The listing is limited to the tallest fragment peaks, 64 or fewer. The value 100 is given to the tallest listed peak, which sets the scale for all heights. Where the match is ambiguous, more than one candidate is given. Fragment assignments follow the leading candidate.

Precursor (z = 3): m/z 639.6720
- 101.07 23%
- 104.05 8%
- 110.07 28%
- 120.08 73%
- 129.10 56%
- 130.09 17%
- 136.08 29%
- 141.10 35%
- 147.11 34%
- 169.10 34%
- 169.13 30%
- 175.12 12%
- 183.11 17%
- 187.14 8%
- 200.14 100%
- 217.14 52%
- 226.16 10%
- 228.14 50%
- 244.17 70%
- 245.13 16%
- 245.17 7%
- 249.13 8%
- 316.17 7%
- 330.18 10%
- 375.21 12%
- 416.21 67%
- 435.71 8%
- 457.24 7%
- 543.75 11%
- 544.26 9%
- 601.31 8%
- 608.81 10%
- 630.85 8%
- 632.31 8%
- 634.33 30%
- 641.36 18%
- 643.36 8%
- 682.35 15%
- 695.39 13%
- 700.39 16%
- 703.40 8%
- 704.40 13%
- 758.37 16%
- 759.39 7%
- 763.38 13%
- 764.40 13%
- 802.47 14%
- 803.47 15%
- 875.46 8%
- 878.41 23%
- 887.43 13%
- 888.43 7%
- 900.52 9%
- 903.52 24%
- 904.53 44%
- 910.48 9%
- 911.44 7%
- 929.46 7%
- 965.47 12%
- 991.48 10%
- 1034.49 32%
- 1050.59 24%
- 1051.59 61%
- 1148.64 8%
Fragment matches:
101.07  Q immonium
110.07  H immonium
120.08  F immonium
129.10  y1-H2O
130.09  y1-NH3
141.10  a2
147.11  y1
169.10  b2
226.16  y2-H2O
244.17  y2
316.17  b3
435.71  b8^2+
543.75  b10-H2O^2+
632.31  b6
643.36  y12^2+
900.52  y9
910.48  y17^2+
1148.64  y11
Matches:
1. PAFQTSHTFSIGSQALPK, probability 0.99
Modifications: none; Molecular formula: C87H133N23O26; Theoretical neutral mass: 1915.9792 Da; Precursor error: +7.8 ppm; Bond coverage: 9 of 17; Protein: Mitochondrial import receptor subunit TOM40 (TOM40, P23644); Position in protein: 96-113; Species: Saccharomyces cerevisiae; Precursor neutral mass: 1915.994 Da; Order not shown by the fragments: Q4-S6, S10-L16

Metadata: This one is from Saccharomyces cerevisiae. Sample details: material: mitochondria; genotype: wild type; method: Orbitrap Exploris 480, DDA positive mode. Protease for the digest: trypsin. Fragmentation used: HCD.